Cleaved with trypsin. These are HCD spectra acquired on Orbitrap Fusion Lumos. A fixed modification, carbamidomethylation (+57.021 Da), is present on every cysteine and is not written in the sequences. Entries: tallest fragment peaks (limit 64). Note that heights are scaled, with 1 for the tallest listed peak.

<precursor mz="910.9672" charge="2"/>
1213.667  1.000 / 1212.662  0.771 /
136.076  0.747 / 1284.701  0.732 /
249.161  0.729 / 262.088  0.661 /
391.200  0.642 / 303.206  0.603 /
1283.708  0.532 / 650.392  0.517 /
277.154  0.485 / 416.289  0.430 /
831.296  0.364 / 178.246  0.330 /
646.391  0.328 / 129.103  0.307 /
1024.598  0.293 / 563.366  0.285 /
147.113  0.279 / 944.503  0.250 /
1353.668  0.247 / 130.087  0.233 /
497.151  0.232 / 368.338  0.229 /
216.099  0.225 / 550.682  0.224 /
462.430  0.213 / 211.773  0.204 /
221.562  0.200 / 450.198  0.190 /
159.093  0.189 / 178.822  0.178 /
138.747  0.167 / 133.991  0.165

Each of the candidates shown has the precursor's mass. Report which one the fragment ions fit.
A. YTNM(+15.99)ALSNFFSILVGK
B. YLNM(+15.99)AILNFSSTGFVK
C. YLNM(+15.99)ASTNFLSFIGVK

Answer: C, YLNM(+15.99)ASTNFLSFIGVK.

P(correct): 0.99
Fragment assignments:
129.103 y1-H2O+
130.087 y1-NH3+
136.076 imm Y
147.113 y1+
216.099 internal-TN
249.161 a2+
262.088 internal-NM(+15.99)
277.154 b2+
303.206 y3+
391.200 b3+
416.289 y4+
563.366 y5+
650.392 y6+
1024.598 y9+
1212.662 y11+
1213.667 y11+ isotope
1283.708 y12+
1284.701 y12+ isotope